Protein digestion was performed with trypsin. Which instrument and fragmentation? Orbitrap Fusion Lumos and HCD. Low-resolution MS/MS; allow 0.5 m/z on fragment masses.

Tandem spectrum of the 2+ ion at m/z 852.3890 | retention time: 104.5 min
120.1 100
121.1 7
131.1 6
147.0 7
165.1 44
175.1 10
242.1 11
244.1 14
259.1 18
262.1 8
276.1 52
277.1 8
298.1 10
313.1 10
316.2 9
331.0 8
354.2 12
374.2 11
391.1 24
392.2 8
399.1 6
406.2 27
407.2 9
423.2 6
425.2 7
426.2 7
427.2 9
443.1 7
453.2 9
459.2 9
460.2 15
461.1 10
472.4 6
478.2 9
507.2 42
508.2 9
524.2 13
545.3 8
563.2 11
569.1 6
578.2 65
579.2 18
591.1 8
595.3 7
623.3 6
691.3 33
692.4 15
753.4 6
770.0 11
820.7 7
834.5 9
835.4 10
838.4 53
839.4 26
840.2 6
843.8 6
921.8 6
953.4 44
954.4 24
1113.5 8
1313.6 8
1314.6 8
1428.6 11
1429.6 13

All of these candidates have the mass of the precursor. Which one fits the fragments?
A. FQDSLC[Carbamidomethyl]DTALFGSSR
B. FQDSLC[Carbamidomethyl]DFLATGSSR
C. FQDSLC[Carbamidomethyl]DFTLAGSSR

Final answer: B, FQDSLC[Carbamidomethyl]DFLATGSSR. Compare the matched b and y ions: 12 for A, 15 for B and 13 for C.

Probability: 99%
Marked peaks: y1 175.1 | y2-18 244.1 | b2-17 259.1 | y2 262.1 | b2 276.1 | b3-17 374.2 | b3 391.1 | b3 isotope 392.2 | y4 406.2 | y4 isotope 407.2 | b4-18 460.2 | b4 478.2 | y5 507.2 | y5 isotope 508.2 | a5 563.2 | y6 578.2 | y6 isotope 579.2 | b5 591.1 | y7 691.3 | y7 isotope 692.4 | y14-18^2 770.0 | y8 838.4 | y8 isotope 839.4 | y9 953.4 | y9 isotope 954.4 | y10 1113.5 | y12 1313.6 | y12 isotope 1314.6 | y13 1428.6